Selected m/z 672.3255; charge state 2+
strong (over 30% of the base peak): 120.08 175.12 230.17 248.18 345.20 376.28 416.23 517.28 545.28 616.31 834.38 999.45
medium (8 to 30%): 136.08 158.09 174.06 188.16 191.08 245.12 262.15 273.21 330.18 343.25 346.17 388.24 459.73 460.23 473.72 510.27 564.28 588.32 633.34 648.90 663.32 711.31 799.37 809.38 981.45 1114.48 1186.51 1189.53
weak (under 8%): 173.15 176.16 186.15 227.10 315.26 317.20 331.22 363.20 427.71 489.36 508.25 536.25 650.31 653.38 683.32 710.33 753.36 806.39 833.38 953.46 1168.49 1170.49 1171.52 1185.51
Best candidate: (+229.16)-DAEAW(+31.99)FTSR, fairly confident
Mods: a TMT 6/10/11-plex tag on the N-terminus and dioxidation on W5
Formula: C56[13C]4H87N14[15N]O20
Mass error: +0.6 ppm
Source protein: Keratin, type I cytoskeletal 19 (KRT19, P08727)
Protein positions: 266-274
Taxon: Homo sapiens
Stretches of unproven order: none
What each peak is:
- 230.17: tag ion
- 545.28: b3
- 175.12: y1
- 616.31: b4
- 345.20: b1
- 834.38: b5
- 120.08: Imm-F
- 999.45: y8
- 517.28: a3
- 416.23: b2
- 711.31: y5-NH3
- 158.09: y1-NH3
- 262.15: y2
- 245.12: y2-NH3
- 588.32: a4
- 388.24: a2
- 510.27: y4
- 981.45: b6
- 799.37: y6
- 346.17: y3-NH3
- 663.32: precursor-H2O²⁺
- 710.33: y5-H2O
- 953.46: a6
- 806.39: a5
- 363.20: y3
- 317.20: a1

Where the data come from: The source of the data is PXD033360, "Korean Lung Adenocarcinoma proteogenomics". The sample originates from Homo sapiens. The sample: material: lung tissue; clinical group: never-smoker lung adenocarcinoma without EGFR or ALK alteration; extract: tryptic peptides, high-pH reversed-phase fraction, global proteome; fraction: 10. Peptides were produced with trypsin as the protease. MS/MS on Q Exactive, fragmentation by HCD.